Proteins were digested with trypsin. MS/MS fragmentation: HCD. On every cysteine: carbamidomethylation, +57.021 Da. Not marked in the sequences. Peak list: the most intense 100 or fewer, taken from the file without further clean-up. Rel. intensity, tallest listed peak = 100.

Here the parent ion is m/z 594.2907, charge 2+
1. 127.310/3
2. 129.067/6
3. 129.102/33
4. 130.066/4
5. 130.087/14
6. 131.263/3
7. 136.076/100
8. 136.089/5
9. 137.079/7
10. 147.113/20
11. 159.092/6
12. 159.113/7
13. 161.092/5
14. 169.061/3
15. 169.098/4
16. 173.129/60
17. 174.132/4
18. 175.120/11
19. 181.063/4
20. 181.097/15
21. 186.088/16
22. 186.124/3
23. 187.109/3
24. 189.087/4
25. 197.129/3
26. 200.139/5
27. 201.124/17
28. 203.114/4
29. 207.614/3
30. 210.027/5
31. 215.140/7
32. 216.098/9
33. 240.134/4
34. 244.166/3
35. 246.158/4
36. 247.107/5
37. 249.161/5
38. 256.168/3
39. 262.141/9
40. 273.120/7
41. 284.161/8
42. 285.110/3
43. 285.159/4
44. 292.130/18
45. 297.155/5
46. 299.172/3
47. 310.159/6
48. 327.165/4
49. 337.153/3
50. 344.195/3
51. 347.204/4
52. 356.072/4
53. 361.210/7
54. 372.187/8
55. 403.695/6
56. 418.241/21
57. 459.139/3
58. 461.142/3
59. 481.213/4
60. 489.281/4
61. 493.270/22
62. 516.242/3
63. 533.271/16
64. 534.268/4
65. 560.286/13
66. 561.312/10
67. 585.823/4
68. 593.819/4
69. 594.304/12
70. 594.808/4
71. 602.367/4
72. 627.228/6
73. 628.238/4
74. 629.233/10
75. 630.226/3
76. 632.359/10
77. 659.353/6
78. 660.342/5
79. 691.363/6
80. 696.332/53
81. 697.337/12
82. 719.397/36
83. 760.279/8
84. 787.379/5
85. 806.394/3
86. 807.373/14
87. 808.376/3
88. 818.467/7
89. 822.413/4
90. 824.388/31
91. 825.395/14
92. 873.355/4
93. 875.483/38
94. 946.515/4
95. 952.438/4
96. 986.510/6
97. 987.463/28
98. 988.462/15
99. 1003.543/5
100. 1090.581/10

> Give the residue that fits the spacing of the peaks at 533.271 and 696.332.
gap=163.061; residue=tyrosine (Y); residue mass=163.063

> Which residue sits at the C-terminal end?
R, that is, arginine.

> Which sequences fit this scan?
SLYQYDAATR
Estimated confidence: secure
Next best: none close

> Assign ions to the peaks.
Imm-Y 136.076 | Imm-Y+i 137.079 | a2 173.129 | a2+i 174.132 | y1 175.120 | b2 201.124 | y3 347.204 | y7-H2O(2+) 403.695 | y4 418.241 | y5-NH3 516.242 | y5 533.271 | y6 696.332 | y6+i 697.337 | y7 824.388 | y7+i 825.395 | y8 987.463 | y8+i 988.462

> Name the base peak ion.
Ion Imm-Y is the peak at m/z 136.076: the immonium ion of tyrosine.

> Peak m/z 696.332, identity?
The signal at m/z 696.332 is annotated y6: the last 6 residues (YDAATR), charge 1+.

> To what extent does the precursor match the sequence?
The mass error is +4.2 ppm, as the calculated m/z is 594.2882.